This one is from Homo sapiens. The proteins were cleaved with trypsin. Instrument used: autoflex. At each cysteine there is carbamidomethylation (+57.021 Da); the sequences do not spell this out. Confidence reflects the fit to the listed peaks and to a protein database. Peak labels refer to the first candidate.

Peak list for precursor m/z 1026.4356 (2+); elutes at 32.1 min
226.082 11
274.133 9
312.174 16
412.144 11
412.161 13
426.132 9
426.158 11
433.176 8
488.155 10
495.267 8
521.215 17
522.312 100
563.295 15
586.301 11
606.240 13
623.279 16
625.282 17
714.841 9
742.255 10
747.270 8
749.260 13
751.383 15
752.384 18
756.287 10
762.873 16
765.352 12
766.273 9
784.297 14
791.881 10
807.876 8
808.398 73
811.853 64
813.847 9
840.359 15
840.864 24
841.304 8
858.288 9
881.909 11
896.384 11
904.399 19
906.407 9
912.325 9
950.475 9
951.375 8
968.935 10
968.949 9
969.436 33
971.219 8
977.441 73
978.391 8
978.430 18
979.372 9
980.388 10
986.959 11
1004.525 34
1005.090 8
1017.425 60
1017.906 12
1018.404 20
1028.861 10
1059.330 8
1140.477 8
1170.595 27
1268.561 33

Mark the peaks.
312.174 y2+, 412.144 b4-H2O+, 412.161 GPPC internal, 522.312 y4+, 606.240 b6-H2O+, 751.383 y7+, 756.287 a7+, 762.873 y15-H3PO4++, 766.273 b7-H2O+, 784.297 b7+, 808.398 y8+, 811.853 y15++, 840.359 y16++, 840.864 y16++ isotope, 904.399 y17++, 977.441 p-H3PO4++, 1004.525 y10+, 1017.425 p-H2O++, 1017.906 p-NH3++, 1018.404 p-NH3++ isotope, 1170.595 y12-H3PO4+, 1268.561 y12+

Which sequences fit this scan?
EDQGPPCPS[+79.9663]PVGGGDPLHR
Match confidence: firm, 99%

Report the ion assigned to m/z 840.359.
m/z 840.359, ion y16++, the last 16 residues (GPPCPSPVGGGDPLHR), charge 2+.

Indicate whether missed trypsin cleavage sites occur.
No.

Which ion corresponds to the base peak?
The ion y4+ gives the peak at m/z 522.312; it corresponds to the last 4 residues (PLHR), charge 1+.

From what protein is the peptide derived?
Polycystin-2 (PKD2, Q13563), residues 158 to 176.